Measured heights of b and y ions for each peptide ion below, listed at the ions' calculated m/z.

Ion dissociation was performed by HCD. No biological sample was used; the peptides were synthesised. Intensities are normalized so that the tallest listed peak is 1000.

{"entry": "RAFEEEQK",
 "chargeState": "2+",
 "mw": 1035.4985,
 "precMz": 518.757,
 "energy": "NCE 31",
 "mz": [147.113, 275.171, 375.214, 504.257, 633.299, 762.342, 890.400],
 "y": [414, 106, 95, 136, 411, 1000, 489],
 "annotation": ["y1", "y2", "b3", "b4", "b5", "b6", "b7"]}

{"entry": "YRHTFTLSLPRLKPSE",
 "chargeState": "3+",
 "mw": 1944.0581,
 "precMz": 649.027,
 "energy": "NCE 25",
 "mz": [148.060, 332.145, 403.701, 460.240, 460.243, 503.759, 558.278, 560.301, 743.420, 806.394, 807.467, 813.454, 826.478, 899.510, 1026.594],
 "y": [441, 494, 219, 154, 154, 240, 91, 108, 65, 74, 1000, 180, 343, 77, 130],
 "annotation": ["y1", "y3", "b6++", "y4", "b7++", "b8++", "b4", "b9++", "b12++", "b6", "b13++", "y14++", "y7", "b15++", "y9"]}

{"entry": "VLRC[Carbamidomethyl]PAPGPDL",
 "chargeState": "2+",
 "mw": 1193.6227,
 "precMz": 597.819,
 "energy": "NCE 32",
 "mz": [132.102, 213.160, 247.129, 313.676, 344.182, 349.194, 369.261, 397.721, 401.203, 426.231, 474.758, 498.256, 529.292, 532.271, 569.293, 626.344, 666.346, 697.381, 794.434, 826.376, 851.456, 982.477, 1063.535, 1095.562],
 "y": [11, 20, 24, 20, 316, 45, 77, 18, 120, 19, 7, 634, 59, 15, 18, 25, 8, 1000, 22, 9, 276, 99, 76, 25],
 "annotation": ["y1", "b2", "y2", "b5++", "y3", "b6++", "b3", "b7++", "y4", "b8++", "b9++", "y5", "b4", "b10++", "y6", "b5", "y7", "b6", "b7", "y8", "b8", "y9", "b10", "y10"]}

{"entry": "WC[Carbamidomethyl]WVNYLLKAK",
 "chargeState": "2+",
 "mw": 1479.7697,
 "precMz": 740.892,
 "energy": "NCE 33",
 "mz": [147.113, 218.150, 346.245, 347.117, 459.329, 533.197, 567.837, 572.413, 647.852, 667.839, 735.476, 849.519, 948.588, 1022.455, 1134.667, 1294.698],
 "y": [190, 246, 249, 900, 195, 222, 73, 125, 312, 44, 130, 490, 445, 52, 1000, 206],
 "annotation": ["y1", "y2", "y3", "b2", "y4", "b3", "y9++", "y5", "y10++", "b10++", "y6", "y7", "y8", "b7", "y9", "y10"]}

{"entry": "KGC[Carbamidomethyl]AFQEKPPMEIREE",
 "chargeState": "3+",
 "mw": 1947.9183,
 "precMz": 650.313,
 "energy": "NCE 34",
 "mz": [148.060, 186.124, 277.103, 346.154, 417.191, 433.204, 452.216, 500.742, 523.758, 546.288, 564.260, 564.790, 629.311, 637.805, 675.331, 692.318, 693.340, 766.874, 802.393, 806.371, 821.361, 836.919, 882.408, 901.440, 903.424, 910.919, 949.456, 1000.477, 1128.572, 1257.614],
 "y": [206, 87, 11, 39, 92, 28, 314, 1000, 110, 154, 128, 21, 12, 10, 114, 82, 35, 13, 22, 126, 151, 12, 14, 14, 511, 86, 116, 524, 29, 15],
 "annotation": ["y1", "b2", "y2", "b3", "b4", "y3", "y7++", "y8++", "b9++", "y4", "b5", "y9++", "y10++", "b11++", "y5", "b6", "y11++", "y12++", "y13++", "y6", "b7", "b14++", "y14++", "b15++", "y7", "y15++", "b8", "y8", "y9", "y10"]}

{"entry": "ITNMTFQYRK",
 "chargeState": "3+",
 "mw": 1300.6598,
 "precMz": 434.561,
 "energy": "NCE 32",
 "mz": [147.113, 215.139, 297.672, 303.214, 329.182, 371.206, 421.730, 460.222, 466.277, 487.250, 544.271, 594.336, 594.795, 741.404, 842.452, 973.492, 1087.535],
 "y": [165, 159, 19, 101, 40, 124, 167, 11, 279, 232, 178, 479, 272, 820, 1000, 404, 32],
 "annotation": ["y1", "b2", "y4++", "y2", "b3", "y5++", "y6++", "b4", "y3", "y7++", "y8++", "y4", "y9++", "y5", "y6", "y7", "y8"]}